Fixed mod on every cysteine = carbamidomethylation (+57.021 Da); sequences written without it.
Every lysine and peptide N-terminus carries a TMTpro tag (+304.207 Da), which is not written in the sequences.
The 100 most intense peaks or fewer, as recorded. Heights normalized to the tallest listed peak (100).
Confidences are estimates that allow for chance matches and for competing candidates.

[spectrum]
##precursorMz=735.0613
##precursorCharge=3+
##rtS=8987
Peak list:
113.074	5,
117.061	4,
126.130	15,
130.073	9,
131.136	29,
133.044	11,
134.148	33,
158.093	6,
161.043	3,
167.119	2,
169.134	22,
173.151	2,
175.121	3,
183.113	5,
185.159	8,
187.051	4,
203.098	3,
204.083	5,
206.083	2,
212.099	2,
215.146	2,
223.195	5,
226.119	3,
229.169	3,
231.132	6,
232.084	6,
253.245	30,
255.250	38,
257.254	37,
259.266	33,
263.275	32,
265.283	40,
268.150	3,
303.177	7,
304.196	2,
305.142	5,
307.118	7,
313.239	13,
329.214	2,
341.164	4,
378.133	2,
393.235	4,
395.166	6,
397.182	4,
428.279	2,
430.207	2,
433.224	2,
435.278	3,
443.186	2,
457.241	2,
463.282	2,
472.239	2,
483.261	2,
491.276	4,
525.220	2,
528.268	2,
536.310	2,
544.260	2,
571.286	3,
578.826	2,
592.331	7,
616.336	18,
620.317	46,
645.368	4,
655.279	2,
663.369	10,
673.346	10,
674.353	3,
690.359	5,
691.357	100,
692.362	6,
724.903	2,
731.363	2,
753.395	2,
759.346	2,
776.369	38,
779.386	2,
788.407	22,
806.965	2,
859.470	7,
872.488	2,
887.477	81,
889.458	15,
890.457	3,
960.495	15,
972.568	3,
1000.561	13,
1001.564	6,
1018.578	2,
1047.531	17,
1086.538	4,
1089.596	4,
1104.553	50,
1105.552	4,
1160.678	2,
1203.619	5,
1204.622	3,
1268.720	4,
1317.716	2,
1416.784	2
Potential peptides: {"GEEAPVIVGSALCALEQR": "very high"}
Calculated monoisotopic mass: 2202.1639 Da | Precursor mass error: -0.8 ppm | Share of listed intensity explained: 57% | Backbone bonds with an ion: 14 of 17 | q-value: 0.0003 | Precursor neutral mass: 2202.162 Da | Order taken from the database: G1-E2, A14-E16
Ion assignments: [(175.12, "y1"), (303.18, "y2"), (616.34, "y5"), (776.37, "y6"), (889.46, "y7"), (960.50, "y8"), (1047.53, "y9"), (1104.55, "y10"), (1203.62, "y11"), (491.28, "b2"), (620.32, "b3"), (691.36, "b4"), (788.41, "b5"), (887.48, "b6"), (1000.56, "b7"), (158.09, "y1-17"), (528.27, "y4-17"), (759.35, "y6-17"), (472.24, "y8-17^2"), (1086.54, "y10-18"), (544.26, "y10-17^2"), (673.35, "b4-18"), (463.28, "a2"), (592.33, "a3"), (972.57, "a7"), (133.04, "imm(C(cam))"), (126.13, "reporter"), (131.14, "reporter"), (134.15, "reporter"), (674.35, "b4-18 isotope"), (692.36, "b4 isotope"), (890.46, "y7 isotope"), (1001.56, "b7 isotope"), (1105.55, "y10 isotope"), (1204.62, "y11 isotope")]

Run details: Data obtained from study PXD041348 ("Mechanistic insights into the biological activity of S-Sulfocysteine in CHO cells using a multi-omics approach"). Sample from Cricetulus griseus. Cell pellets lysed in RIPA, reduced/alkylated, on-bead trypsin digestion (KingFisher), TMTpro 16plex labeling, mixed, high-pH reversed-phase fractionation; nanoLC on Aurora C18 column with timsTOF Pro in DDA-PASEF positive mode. Sample conditions: run type: fraction series; strain: CHO-K1 GS; material: cells; extract: tryptic peptides, high pH reversed-phase fraction; fraction: fraction 2. For digestion, trypsin was used. Which instrument? timsTOF Pro.